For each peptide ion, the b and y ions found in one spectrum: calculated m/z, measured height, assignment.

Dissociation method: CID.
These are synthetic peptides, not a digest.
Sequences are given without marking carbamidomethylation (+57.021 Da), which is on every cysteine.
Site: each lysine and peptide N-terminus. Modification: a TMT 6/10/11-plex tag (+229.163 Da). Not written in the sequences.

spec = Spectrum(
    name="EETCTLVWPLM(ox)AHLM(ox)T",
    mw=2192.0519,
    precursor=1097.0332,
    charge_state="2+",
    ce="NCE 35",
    x=np.array([1062.534,1248.613,945.453,963.465,1037.504,907.444,1131.533,850.381,588.281,1230.601,488.255,735.316,517.244,1458.750,1676.823,749.334,917.930,589.303,848.400,853.409,566.270,1345.666,1444.733,1705.811,359.213,672.346,1343.685,1605.785,380.185,473.230,615.804,1604.763]),
    h=np.array([999,599,559,460,450,270,250,140,80,80,70,70,60,60,60,50,50,40,40,40,30,30,30,30,20,20,20,20,10,10,10,10]),
    ion=["b7","b8","y8","b6","b15^2+","b13^2+","y9","b5","y5","y10","b2","y6","y4","b10","b12","b4","y15^2+","b3","y7","y14^2+","y9^2+","b9","y12","y14","b1","y11^2+","y11","b11","y3","y8^2+","y10^2+","y13"]
)

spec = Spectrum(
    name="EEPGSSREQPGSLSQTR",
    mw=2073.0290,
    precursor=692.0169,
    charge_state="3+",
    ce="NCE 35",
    x=np.array([793.898,488.255,845.448,950.466,899.942,615.302,792.397,487.257,359.213,551.778,858.419,973.506,735.855,835.913,1102.549,491.257,729.362,642.330,748.395,604.341,673.345,423.227,816.394,404.225,585.308,629.829,716.861,745.371,663.828,276.167,1101.537]),
    h=np.array([999,619,529,280,270,220,220,200,190,180,120,120,110,110,110,90,90,80,80,60,60,50,50,30,30,30,30,30,20,10,10]),
    ion=["y15^2+","b2","y8","b16^2+","b15^2+","b9^2+","b13^2+","y9^2+","b1","y10^2+","y16^2+","y9","b12^2+","b14^2+","y10","y4","b5","b4","y7","y5","y12^2+","y8^2+","b6","y3","b3","y11^2+","y13^2+","y14^2+","b10^2+","y2","b8"]
)

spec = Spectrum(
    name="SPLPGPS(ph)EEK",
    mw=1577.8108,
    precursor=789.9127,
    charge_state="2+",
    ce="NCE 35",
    x=np.array([527.339,1052.486,376.276,478.220,634.361,955.434,505.318,1165.570,317.202,583.289,1262.623,526.747,681.413,1203.550,414.255,624.392,778.466,898.412,631.815,945.464,1074.507,449.710,801.359]),
    h=np.array([999,819,440,310,270,260,180,140,130,120,120,110,110,90,80,80,80,70,60,50,30,20,20]),
    ion=["b3","y7","y1","y6^2+","y3","y6","y2","y8","b1","y8^2+","y9","y7^2+","b5","b9","b2","b4","b6","y5","y9^2+","b7","b8","y5^2+","y4"]
)

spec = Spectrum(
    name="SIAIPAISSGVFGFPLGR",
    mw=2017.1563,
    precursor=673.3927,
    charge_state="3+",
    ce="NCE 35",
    x=np.array([646.367,442.277,614.407,793.436,589.346,895.581,794.946,759.427,654.359,782.497,949.525,892.504,562.298,702.885,232.140,518.782,618.840,430.286,475.266,982.613,1123.589,1126.667,345.224,501.323,1036.557]),
    h=np.array([999,896,705,514,367,264,191,118,103,103,103,88,59,59,44,44,44,29,29,29,29,29,15,15,15]),
    ion=["y6","y4","b4","y7","y5","b7","y16^2+","y15^2+","y13^2+","b6","y9","y8","y11^2+","y14^2+","y2","y10^2+","y12^2+","b2","y9^2+","b8","y11","b10","y3","b3","y10"]
)

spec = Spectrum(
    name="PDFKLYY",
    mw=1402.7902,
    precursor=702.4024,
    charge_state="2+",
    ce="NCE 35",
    x=np.array([962.555,442.250,611.865,530.334,473.792,458.229,589.318,815.486,345.145,1077.582,539.295,1059.660,946.576,408.247]),
    h=np.array([999,969,859,500,400,330,200,100,50,50,40,40,20,10]),
    ion=["y5","b2","b6^2+","b5^2+","b4^2+","y3","b3","y4","y2","y6","y6^2+","b5","b4","y4^2+"]
)

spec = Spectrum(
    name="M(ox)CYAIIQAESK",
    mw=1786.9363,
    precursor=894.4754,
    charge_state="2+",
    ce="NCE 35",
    x=np.array([904.530,463.308,791.446,663.387,997.505,884.421,1017.614,1325.643,1088.651,771.337,1411.745,592.350,1125.563,1412.675,376.276,1251.715,700.300,377.206,1196.600,537.236,509.311,626.361,706.376]),
    h=np.array([999,949,789,699,609,549,519,470,450,440,440,320,320,320,290,250,200,150,150,100,20,10,10]),
    ion=["y6","y2","y5","y4","b6","b5","y7","b9","y8","b4","y10","y3","b7","b10","y1","y9","b3","b1","b8","b2","y7^2+","y9^2+","y10^2+"]
)

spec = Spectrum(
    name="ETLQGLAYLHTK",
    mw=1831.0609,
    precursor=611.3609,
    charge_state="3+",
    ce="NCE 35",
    x=np.array([477.323,942.546,376.276,758.425,1105.609,678.380,1218.693,728.904,727.466,871.509,307.695,701.403,445.768,890.530,481.287,566.340,573.345,460.260,359.213,686.911,364.237,961.567,239.165,614.382,537.829,737.435,630.369]),
    h=np.array([999,539,500,430,320,310,290,270,250,210,180,170,160,110,100,100,100,80,70,60,50,50,30,30,20,20,10]),
    ion=["y2","b7","y1","b5","b8","b10^2+","b9","b11^2+","y4","b6","y3^2+","b4","y5^2+","y5","y6^2+","y8^2+","b3","b2","b1","y10^2+","y4^2+","y6","y2^2+","y3","y7^2+","y11^2+","y9^2+"]
)

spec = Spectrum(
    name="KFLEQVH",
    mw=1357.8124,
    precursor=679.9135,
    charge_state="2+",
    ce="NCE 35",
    x=np.array([602.379,552.845,1203.750,488.815,1104.682,976.623,587.428,847.581,255.145,625.330,734.497,772.399,512.246]),
    h=np.array([999,599,360,130,130,90,70,40,20,20,20,20,10]),
    ion=["b6^2+","b5^2+","b6","b4^2+","b5","b4","b1","b3","y2","y5","b2","y6","y4"]
)

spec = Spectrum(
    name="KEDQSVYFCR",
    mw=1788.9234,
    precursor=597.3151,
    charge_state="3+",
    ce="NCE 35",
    x=np.array([416.195,654.864,959.440,573.332,728.398,523.798,808.413,645.281,831.498,358.739,480.224,744.350,1074.467,294.218,482.218,587.428,602.259,1203.510]),
    h=np.array([999,290,260,200,130,110,100,80,80,70,70,40,30,20,20,20,10,10]),
    ion=["y6^2+","b7^2+","y7","b6^2+","b8^2+","b5^2+","b9^2+","y4","b3","b2^2+","y7^2+","y5","y8","b1^2+","y3","b1","y9^2+","y9"]
)

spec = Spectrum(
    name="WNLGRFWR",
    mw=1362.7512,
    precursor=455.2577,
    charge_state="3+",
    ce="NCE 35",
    x=np.array([530.292,428.753,595.327,508.267,502.287,175.119,361.198,417.740,643.377,332.688,416.250,474.762,700.398,254.637]),
    h=np.array([999,644,644,548,387,258,258,129,129,97,97,97,97,64]),
    ion=["b2","b5^2+","b7^2+","y3","b6^2+","y1","y2","y6^2+","b3","y4^2+","b1","y7^2+","b4","y3^2+"]
)